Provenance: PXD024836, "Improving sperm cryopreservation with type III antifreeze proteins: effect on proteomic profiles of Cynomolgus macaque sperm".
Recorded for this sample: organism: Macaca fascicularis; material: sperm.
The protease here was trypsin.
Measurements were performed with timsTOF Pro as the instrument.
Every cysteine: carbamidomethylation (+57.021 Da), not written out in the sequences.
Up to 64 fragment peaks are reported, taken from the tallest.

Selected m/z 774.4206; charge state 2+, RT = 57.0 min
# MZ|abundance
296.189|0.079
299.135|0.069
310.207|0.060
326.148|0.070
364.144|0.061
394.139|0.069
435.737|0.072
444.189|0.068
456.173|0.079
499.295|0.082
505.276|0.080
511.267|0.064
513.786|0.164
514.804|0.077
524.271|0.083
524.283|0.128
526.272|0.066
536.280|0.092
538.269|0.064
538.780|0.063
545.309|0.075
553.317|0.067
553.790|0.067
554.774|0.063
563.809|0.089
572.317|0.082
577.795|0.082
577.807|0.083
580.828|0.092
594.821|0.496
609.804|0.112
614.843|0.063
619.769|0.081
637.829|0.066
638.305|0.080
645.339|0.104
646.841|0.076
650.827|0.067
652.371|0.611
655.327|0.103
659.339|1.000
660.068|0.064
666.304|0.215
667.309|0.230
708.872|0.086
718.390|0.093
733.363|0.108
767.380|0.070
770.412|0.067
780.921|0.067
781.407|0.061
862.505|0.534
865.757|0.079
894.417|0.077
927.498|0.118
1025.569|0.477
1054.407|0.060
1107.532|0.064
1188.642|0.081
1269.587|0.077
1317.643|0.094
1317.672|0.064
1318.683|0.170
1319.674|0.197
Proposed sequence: KPVGGNVPLYYEVL
Probability correct: 0.99
Modifications: none
Molecular formula: C74H114N16O20
Calculated monoisotopic mass: 1546.8395 Da
Matched intensity: 47%
Bond coverage: 6 of 13
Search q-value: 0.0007
Measured neutral mass: 1546.827 Da
Ions assigned: [(456.173, "YYE internal"), (536.280, "b6-17"), (594.821, "b11^2+"), (650.827, "b12-17^2+"), (652.371, "b7"), (659.339, "b12^2+"), (666.304, "PLYYE internal"), (708.872, "b13^2+"), (781.407, "y6-18"), (862.505, "b9"), (1025.569, "b10"), (1188.642, "b11"), (1317.672, "b12")]